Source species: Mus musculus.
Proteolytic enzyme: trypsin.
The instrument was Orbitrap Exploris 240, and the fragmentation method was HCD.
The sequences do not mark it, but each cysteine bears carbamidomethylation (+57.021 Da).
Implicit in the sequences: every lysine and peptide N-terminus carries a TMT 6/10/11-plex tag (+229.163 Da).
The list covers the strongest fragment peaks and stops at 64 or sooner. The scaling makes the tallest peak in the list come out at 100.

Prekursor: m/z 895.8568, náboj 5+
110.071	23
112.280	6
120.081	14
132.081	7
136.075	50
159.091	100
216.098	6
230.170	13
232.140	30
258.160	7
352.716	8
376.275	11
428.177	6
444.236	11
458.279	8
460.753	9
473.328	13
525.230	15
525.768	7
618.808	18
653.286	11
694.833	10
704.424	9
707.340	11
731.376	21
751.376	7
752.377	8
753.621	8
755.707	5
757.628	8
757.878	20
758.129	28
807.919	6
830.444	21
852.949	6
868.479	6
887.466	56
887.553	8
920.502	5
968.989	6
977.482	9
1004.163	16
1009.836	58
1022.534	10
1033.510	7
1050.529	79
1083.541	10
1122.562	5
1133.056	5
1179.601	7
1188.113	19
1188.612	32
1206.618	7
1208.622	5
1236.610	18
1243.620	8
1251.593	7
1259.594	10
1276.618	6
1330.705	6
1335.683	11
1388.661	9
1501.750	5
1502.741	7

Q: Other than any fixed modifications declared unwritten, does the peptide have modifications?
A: No.

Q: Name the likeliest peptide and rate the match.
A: LDGSEVGYWVLPPSQDQPLVEANHLLHESDTDKDGR
How sure: 99%

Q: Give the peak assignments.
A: 232.140 [y2], 704.424 [y4], 352.716 [y4++], 920.502 [y6], 460.753 [y6++], 1122.562 [y8], 1251.593 [y9], 1388.661 [y10], 694.833 [y10++], 1501.750 [y11], 751.376 [y11++], 807.919 [y12++], 968.989 [y15++], 1033.510 [y16++], 1188.113 [y19++], 977.482 [y24+++], 1009.836 [y25+++], 458.279 [b2], 731.376 [b5], 830.444 [b6], 887.466 [b7], 1050.529 [b8], 1236.610 [b9], 1335.683 [b10], 1179.601 [y19-NH3++], 1243.620 [y20-NH3++], 1022.534 [a8], 216.098 [internal-SQ], 428.177 [internal-PSQD], 525.230 [internal-PPSQD], 653.286 [internal-PPSQDQ], 110.071 [immonium H], 136.075 [immonium Y], 159.091 [immonium W], 230.170 [whole tag], 1188.612 [y19++ isotope], 1502.741 [y11 isotope]